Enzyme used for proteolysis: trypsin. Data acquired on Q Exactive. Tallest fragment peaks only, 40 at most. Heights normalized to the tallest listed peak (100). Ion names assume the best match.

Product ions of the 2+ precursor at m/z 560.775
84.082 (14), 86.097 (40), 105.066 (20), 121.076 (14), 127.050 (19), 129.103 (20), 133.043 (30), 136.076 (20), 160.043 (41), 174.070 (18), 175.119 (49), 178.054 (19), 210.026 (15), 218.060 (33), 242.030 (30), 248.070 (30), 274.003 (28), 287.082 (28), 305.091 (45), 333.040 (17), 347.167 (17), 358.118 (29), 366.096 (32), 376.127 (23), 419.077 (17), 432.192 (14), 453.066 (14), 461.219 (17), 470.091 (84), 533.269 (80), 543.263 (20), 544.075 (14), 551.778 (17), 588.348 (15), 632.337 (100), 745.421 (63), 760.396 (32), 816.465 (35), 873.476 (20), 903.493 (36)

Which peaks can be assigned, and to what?
  175.119 y1
  347.167 y3
  533.269 y5
  632.337 y6
  745.421 y7
  816.465 y8
  903.493 y9
  218.060 b2
  305.091 b3
  376.127 b4
  287.082 b3-H2O
  358.118 b4-H2O
  133.043 a1
  86.097 imm L/I

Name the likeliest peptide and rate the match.
C[Carbamidomethyl]GSALVSVGDR [0.99]

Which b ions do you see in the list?
b2, b3 and b4.

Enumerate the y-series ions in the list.
y1, y3, y5, y6, y7, y8 and y9.